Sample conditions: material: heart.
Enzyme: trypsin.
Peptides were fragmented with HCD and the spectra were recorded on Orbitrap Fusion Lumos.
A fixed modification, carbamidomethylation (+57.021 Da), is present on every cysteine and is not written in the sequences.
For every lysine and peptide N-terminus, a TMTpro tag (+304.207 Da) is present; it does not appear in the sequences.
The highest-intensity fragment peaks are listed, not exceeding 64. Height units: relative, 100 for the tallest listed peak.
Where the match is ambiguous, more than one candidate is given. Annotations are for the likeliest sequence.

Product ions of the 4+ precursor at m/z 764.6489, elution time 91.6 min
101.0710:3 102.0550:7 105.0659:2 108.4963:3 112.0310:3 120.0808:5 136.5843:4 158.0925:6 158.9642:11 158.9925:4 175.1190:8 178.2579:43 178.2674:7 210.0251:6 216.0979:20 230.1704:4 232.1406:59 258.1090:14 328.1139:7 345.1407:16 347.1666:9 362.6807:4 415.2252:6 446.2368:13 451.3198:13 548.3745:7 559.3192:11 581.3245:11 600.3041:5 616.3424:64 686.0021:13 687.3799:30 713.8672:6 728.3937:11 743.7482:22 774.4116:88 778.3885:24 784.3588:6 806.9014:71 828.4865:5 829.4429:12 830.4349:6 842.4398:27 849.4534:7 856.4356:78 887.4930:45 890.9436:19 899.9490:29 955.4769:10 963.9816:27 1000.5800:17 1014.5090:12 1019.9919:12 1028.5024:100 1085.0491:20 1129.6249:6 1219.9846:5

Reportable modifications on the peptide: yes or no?
None to report.

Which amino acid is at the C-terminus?
R, that is, arginine.

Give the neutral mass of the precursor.
The expression (m/z − 1.00728) × 4 evaluates to 3054.566 Da.

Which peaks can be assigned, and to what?
- 175.1190: y1
- 232.1406: y2
- 347.1666: y3
- 446.2368: y4
- 559.3192: y5
- 616.3424: y6
- 687.3799: y7
- 774.4116: y8
- 887.4930: y9
- 1000.5800: y10
- 1129.6249: y11
- 581.3245: b2
- 728.3937: b3
- 829.4429: b4
- 713.8672: b10++
- 778.3885: b11++
- 806.9014: b12++
- 856.4356: b13++
- 899.9490: b14++
- 963.9816: b15++
- 1028.5024: b16++
- 1085.0491: b17++
- 158.0925: y1-NH3
- 842.4398: y17-NH3++
- 890.9436: b14-H2O++
- 1019.9919: b16-NH3++
- 216.0979: SQ internal
- 258.1090: QE internal
- 345.1407: SQE internal
- 101.0710: immonium Q
- 102.0550: immonium E
- 120.0808: immonium F

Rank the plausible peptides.
FEFTPGRDTAEGVSQELISAGLVDGR - 99%